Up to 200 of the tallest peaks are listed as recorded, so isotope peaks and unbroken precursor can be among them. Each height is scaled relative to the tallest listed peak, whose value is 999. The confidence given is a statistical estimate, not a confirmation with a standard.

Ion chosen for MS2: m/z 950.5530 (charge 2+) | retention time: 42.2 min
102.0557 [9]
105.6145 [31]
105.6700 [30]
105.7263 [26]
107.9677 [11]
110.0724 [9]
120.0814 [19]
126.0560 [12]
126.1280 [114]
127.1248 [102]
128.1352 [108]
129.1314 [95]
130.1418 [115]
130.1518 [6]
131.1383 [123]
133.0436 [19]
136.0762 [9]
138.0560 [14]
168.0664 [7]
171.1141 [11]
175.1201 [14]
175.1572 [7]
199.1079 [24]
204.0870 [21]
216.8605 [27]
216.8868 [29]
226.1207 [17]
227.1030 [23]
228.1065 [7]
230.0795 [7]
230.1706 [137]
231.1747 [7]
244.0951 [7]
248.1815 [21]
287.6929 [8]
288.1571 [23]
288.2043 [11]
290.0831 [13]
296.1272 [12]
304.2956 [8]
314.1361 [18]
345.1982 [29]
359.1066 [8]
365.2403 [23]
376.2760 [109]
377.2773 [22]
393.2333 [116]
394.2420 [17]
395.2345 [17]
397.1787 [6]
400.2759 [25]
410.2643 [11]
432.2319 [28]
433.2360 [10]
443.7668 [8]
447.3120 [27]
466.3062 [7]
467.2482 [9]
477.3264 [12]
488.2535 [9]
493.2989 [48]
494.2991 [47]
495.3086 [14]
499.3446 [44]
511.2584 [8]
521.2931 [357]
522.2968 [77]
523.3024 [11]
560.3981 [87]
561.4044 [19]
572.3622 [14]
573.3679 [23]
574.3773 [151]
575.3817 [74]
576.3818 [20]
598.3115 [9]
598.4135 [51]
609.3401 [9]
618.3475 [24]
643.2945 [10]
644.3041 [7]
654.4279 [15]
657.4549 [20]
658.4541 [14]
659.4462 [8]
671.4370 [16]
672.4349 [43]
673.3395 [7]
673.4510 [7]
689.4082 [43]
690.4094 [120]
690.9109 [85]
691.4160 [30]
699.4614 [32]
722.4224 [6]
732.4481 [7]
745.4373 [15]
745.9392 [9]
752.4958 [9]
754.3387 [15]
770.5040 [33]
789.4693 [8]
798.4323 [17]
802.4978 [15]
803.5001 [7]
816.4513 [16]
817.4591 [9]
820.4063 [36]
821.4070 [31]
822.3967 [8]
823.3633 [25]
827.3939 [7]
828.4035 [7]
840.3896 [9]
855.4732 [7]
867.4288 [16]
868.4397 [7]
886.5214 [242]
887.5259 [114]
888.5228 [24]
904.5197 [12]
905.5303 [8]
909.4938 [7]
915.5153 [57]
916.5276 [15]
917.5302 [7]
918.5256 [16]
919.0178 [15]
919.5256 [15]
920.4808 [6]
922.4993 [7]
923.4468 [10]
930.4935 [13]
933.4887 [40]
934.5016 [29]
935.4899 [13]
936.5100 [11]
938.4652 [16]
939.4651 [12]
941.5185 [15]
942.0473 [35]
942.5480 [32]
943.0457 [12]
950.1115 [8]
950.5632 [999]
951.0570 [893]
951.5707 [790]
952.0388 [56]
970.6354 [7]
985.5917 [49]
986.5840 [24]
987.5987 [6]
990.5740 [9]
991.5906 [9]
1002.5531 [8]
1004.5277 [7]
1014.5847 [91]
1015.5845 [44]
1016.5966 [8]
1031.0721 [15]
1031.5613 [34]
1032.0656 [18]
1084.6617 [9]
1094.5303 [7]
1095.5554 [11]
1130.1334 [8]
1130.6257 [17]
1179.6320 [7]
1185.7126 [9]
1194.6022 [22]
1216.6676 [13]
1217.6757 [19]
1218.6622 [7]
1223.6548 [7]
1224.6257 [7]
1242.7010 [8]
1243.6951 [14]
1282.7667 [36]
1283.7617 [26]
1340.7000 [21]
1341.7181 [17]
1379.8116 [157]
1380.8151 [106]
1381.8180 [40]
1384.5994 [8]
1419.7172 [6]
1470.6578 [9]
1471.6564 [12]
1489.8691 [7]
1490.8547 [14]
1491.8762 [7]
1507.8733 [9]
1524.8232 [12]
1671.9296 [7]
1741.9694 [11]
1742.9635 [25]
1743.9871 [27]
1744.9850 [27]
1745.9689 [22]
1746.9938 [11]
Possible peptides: {"[+229.1629]-YQPPTVVPGGDLAK[+229.1629]": "almost certain, 99%"}
PTMs: a TMT 6/10/11-plex tag on the N-terminus and a TMT 6/10/11-plex tag on K14
Theoretical neutral mass: 1899.0871 Da
Share of listed intensity explained: 40%
Cleavages seen: 12 of 13
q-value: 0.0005
Labelled peaks:
521.2931: b2
886.5214: y7
1379.8116: y12
230.1706: intact tag
131.1383: reporter
690.4094: y12^2
393.2333: b1
130.1418: reporter
126.1280: reporter
887.5259: a6
376.2760: y1
128.1352: reporter
1380.8151: y12 isotope
127.1248: reporter
129.1314: reporter
1014.5847: b7
560.3981: y3
690.9109: y12^2 isotope
522.2968: b2 isotope
915.5153: b6
985.5917: y8
493.2989: y8^2
494.2991: int(PPTVV)
1015.5845: b7 isotope
1381.8180: y12 2nd isotope
1282.7667: y11
942.0473: precursor-NH3^2
942.5480: precursor-NH3^2 isotope
691.4160: y12^2 2nd isotope
447.3120: y2
1283.7617: y11 isotope
986.5840: a7
888.5228: a6 isotope
618.3475: b3
199.1079: int(PT)
365.2403: a1
377.2773: y1 isotope
1340.7000: b11
561.4044: y3 isotope
798.4323: b5-H2O
226.1207: int(QP)
816.4513: b5
745.4373: y13-H2O^2
1490.8547: y13-NH3
943.0457: precursor-NH3^2 2nd isotope
1524.8232: b13
171.1141: int(PT-CO)
523.3024: b2 2nd isotope
1507.8733: y13
1084.6617: y9
817.4591: b5 isotope
1185.7126: y10
745.9392: y13-H2O^2 isotope
136.0762: imm Y
443.7668: y7^2
1016.5966: b7 2nd isotope
789.4693: y6
732.4481: y5
231.1747: intact tag isotope
230.0795: int(GGD)
1489.8691: y13-H2O

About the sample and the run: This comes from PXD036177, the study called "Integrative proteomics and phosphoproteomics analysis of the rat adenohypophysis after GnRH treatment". Sample organism: Rattus norvegicus. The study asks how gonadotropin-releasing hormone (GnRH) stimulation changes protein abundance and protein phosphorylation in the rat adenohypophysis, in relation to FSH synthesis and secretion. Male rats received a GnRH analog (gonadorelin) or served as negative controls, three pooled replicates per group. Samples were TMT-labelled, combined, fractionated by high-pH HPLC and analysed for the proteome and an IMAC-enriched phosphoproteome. enzyme=trypsin. The instrument in this experiment was Q Exactive HF; ions were fragmented by HCD.